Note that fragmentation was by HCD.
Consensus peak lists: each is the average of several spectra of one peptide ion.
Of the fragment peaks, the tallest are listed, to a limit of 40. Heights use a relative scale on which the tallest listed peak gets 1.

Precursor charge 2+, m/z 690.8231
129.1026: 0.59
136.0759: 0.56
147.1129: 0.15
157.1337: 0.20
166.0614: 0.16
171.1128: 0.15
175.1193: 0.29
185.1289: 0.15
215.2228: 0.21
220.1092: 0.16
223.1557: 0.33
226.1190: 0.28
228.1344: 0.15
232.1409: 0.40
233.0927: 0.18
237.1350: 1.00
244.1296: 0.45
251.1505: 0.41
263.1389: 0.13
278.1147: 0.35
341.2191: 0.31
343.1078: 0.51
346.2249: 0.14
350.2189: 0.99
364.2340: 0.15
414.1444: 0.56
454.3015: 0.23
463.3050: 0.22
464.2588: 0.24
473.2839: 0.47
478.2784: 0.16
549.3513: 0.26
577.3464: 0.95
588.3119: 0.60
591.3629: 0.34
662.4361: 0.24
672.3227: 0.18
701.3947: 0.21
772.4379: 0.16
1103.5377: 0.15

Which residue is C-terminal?
It is arginine (R).

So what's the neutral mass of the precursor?
The calculation (m/z − 1.00728) × 2 returns 1379.632 Da.

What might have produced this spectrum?
YNTDDAIN(deam)ANIR
Confidence in the match: secure

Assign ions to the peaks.
m/z 136.0759: Imm-Y
m/z 175.1193: y(1)
m/z 278.1147: b(2)
m/z 473.2839: y(4)
m/z 588.3119: y(5)
m/z 701.3947: y(6)
m/z 772.4379: y(7)
m/z 1103.5377: y(10)

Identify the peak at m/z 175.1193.
That peak, m/z 175.1193, is y(1): the last residue (R), charge 1+.

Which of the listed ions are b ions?
b2.

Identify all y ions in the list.
y1, y4, y5, y6, y7 and y10.